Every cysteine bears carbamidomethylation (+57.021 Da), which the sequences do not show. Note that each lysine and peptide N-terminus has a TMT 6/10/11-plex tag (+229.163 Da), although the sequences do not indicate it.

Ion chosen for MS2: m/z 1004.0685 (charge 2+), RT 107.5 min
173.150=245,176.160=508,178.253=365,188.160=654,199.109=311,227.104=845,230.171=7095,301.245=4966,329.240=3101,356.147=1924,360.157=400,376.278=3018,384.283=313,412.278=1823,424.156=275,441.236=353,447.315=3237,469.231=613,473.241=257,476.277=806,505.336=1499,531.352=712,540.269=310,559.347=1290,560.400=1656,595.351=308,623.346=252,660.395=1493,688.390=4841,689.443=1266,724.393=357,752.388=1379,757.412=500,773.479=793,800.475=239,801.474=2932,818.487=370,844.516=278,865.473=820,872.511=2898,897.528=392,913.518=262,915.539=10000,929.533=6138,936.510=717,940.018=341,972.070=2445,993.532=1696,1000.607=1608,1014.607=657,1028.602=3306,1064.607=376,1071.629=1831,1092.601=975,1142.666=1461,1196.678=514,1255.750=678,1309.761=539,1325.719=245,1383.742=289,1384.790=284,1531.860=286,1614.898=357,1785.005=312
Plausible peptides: {"VM(+15.99)FELAGVPEEIAK": "99%"}
Modifications: oxidation on M2 | Chemical formula: C86[13C]8H153N17[15N]2O26S | Calculated monoisotopic mass: 2006.1164 Da | Explained intensity: 87% | Species: Desulfitobacterium hafniense
Peak identities: 199.109 int PE-CO, 227.104 int PE, 230.171 whole tag, 301.245 a1+, 329.240 b1+, 356.147 int PEE, 376.278 y1+, 412.278 b2-CH4SO+, 424.156 int M(+15.99)FE, 447.315 y2+, 469.231 int PEEI, 476.277 b2+, 540.269 int PEEIA, 559.347 b3-CH4SO+, 560.400 y3+, 595.351 a3+, 623.346 b3+, 688.390 b4-CH4SO+, 689.443 y4+, 724.393 a4+, 752.388 b4+, 800.475 y5-H2O+, 801.474 b5-CH4SO+, 818.487 y5+, 865.473 b5+, 872.511 b6-CH4SO+, 897.528 y6-H2O+, 915.539 y6+, 929.533 b7-CH4SO+, 936.510 b6+, 972.070 parent-CH4SO++, 993.532 b7+, 1014.607 y7+, 1028.602 b8-CH4SO+, 1064.607 a8+, 1071.629 y8+, 1092.601 b8+, 1142.666 y9+, 1255.750 y10+, 1383.742 b11-CH4SO+, 1384.790 y11+, 1531.860 y12+, 1614.898 y13-CH4SO+

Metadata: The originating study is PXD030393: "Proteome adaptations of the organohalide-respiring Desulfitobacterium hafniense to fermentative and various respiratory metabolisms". Sample: Desulfitobacterium hafniense DCB-2. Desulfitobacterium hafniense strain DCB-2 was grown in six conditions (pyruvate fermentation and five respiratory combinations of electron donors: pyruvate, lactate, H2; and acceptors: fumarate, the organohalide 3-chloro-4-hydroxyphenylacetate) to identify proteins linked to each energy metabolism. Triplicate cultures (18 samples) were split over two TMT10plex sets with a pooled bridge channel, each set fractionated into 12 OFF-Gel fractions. Conditions of this sample: strain: DCB-2; material: cells; extract: OFF-Gel peptide fraction; fraction: 01. Proteins were subjected to digestion with trypsin. Instrument: Orbitrap Fusion Lumos, HCD.